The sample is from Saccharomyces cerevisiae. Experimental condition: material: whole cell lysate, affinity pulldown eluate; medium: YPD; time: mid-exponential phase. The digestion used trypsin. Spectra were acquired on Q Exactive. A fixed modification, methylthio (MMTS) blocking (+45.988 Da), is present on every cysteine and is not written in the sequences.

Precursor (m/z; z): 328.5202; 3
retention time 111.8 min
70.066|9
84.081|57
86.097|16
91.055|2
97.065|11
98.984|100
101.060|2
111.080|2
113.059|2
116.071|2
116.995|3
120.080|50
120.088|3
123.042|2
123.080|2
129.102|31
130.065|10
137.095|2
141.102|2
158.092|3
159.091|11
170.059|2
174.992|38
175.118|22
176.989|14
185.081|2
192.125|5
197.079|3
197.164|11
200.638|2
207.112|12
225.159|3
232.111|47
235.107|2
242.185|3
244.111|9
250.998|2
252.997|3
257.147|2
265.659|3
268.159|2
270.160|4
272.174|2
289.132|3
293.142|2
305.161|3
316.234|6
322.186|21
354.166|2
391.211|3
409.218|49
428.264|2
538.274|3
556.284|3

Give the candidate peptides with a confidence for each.
KIWFSFR
Posterior probability: 0.99

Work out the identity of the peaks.
84.081,Imm-K-NH3
86.097,Imm-L/I
120.080,Imm-F
158.092,y1-NH3
159.091,Imm-W
175.118,y1
225.159,b2-NH3
242.185,b2
305.161,y2-NH3
322.186,y2
391.211,y3-H2O
409.218,y3
428.264,b3
538.274,y4-H2O
556.284,y4

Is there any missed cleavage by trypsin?
Yes, 1: after K1.

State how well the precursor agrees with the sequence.
The m/z should be 328.5202 in theory, so the error is -0.1 ppm.